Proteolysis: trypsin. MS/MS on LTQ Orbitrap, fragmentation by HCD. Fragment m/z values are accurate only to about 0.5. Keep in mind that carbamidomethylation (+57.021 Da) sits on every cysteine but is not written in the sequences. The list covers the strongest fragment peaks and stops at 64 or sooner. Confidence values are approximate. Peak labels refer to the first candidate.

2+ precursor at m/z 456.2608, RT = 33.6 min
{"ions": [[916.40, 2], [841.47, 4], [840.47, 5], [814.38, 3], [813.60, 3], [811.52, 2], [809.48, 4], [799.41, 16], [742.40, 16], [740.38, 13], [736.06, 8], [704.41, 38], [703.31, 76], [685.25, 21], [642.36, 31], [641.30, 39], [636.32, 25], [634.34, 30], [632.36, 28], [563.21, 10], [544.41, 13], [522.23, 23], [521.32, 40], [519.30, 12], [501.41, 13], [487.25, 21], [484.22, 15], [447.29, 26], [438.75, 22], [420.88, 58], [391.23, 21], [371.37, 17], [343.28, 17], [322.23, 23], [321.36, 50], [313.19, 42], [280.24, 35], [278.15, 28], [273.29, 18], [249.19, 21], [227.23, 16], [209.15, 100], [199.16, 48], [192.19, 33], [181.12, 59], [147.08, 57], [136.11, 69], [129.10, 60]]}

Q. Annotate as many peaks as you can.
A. y1 at 147.08 | y2 at 278.15 | y3 at 391.23 | y4 at 519.30 | y5 at 632.36 | y6 at 703.31 | y7 at 840.47 | y7++ at 420.88 | b2 at 209.15 | b3 at 280.24 | b5 at 521.32 | b6 at 634.34 | y1-H2O at 129.10 | a2 at 181.12 | precursor-H2O++ at 447.29 | y6 isotope at 704.41

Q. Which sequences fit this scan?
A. AHAIQIMK
Confidence in the match: 99%
Other candidates: none found

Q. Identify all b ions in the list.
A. b2, b3, b5 and b6.